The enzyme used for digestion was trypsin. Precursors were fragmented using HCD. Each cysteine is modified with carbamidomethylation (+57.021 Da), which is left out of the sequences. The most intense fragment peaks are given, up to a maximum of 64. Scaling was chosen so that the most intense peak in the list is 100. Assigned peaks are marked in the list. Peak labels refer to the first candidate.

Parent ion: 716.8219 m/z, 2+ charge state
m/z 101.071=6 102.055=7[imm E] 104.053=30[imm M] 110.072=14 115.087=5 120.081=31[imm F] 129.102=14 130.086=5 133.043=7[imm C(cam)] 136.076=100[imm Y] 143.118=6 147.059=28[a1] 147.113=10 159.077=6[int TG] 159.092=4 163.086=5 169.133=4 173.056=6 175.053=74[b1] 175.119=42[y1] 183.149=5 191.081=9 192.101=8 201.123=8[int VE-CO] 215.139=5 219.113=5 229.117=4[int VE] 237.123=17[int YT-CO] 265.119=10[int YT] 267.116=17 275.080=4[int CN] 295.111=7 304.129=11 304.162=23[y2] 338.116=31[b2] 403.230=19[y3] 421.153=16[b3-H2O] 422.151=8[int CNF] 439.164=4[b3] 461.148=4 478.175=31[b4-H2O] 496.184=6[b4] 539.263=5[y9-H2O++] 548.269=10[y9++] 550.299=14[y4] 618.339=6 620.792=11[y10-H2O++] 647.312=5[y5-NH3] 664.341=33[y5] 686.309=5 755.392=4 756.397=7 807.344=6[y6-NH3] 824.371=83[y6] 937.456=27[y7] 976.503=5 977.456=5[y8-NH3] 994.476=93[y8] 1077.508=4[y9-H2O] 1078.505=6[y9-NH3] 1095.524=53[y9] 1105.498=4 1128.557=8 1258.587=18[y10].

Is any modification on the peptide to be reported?
Yes, modified as follows: carbamylation on the N-terminus.

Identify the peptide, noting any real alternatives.
[Carbamyl]-MYTGLCNFVER
Conf.: secure, 99%

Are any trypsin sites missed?
None.